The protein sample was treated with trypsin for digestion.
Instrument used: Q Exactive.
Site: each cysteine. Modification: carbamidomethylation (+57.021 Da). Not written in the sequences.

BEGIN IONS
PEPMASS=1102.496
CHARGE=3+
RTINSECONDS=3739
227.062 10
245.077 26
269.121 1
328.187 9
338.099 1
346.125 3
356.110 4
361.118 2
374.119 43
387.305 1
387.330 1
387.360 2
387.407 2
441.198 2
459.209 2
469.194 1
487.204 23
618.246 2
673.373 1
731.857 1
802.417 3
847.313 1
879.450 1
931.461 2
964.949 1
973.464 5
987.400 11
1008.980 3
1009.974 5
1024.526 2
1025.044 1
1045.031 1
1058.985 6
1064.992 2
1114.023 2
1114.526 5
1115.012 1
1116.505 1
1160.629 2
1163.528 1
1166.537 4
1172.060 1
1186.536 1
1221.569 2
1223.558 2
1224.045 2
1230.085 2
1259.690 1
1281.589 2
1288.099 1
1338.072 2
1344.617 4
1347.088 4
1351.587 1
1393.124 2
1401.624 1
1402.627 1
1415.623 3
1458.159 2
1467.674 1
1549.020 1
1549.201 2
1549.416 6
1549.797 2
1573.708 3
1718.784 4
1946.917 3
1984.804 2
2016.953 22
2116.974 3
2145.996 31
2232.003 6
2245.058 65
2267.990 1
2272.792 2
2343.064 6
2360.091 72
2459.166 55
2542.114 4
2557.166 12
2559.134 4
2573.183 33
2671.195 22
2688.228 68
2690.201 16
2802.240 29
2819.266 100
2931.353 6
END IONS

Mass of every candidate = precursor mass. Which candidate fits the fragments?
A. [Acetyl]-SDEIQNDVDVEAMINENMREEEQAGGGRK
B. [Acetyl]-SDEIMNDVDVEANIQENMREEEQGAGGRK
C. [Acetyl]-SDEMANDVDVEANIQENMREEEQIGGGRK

Pick B, [Acetyl]-SDEIMNDVDVEANIQENMREEEQGAGGRK.

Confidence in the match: confident, 99%
Peaks accounted for:
- y_7, 673.373
- y_8, 802.417
- y_9, 931.461
- y_15, 1718.784
- y_17^2, 973.464
- y_18, 2016.953
- y_18^2, 1008.980
- y_19, 2145.996
- y_20, 2245.058
- y_21, 2360.091
- y_22, 2459.166
- y_22^2, 1230.085
- y_24, 2688.228
- y_24^2, 1344.617
- y_25, 2819.266
- b_2, 245.077
- b_3, 374.119
- b_4, 487.204
- b_5, 618.246
- b_7, 847.313
- y_14-17, 1573.708
- y_17-17^2, 964.949
- y_19-17^2, 1064.992
- y_20-18^2, 1114.023
- y_20-17^2, 1114.526
- y_21-17, 2343.064
- y_22-17^2, 1221.569
- y_23-17, 2557.166
- y_24-17, 2671.195
- y_25-17, 2802.240
- y_25-17^2, 1401.624
- y_26-17^2, 1458.159
- b_3-18, 356.110
- b_4-18, 469.194
- a_3, 346.125
- a_4, 459.209
- int(MND), 361.118